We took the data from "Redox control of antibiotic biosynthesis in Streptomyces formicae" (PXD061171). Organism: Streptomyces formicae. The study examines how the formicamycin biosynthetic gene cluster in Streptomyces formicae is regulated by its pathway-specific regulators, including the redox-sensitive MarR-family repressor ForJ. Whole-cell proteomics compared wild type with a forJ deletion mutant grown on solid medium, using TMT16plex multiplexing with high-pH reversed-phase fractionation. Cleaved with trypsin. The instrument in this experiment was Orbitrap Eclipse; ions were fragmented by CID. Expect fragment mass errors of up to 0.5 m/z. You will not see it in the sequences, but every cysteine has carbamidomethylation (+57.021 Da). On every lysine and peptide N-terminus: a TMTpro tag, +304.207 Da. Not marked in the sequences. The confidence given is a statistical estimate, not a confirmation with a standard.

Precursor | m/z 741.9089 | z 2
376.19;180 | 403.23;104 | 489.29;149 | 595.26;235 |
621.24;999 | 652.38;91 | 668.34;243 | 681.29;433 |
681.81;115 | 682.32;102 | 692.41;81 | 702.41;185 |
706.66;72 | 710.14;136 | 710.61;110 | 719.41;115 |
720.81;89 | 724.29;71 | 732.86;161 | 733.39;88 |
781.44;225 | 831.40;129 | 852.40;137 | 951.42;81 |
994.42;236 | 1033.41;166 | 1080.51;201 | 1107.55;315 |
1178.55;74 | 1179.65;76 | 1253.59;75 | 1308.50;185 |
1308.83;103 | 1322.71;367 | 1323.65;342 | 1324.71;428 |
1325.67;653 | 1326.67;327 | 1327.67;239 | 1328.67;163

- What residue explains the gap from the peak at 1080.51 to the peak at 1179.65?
  Taking the difference yields 99.14, in agreement with valine (V), residue mass 99.07.

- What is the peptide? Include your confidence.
  ALYEAVEVER (almost certain)

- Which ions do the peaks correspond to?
  y9 at 1107.55 | y8 at 994.42 | b4 at 781.44 | b7 at 1080.51 | y6 at 702.41 | b1 at 376.19 | prec-H2O++ at 732.86 | b2 at 489.29 | b5 at 852.40 | y7 at 831.40 | y3 at 403.23 | b3 at 652.38 | b6 at 951.42 | b8 at 1179.65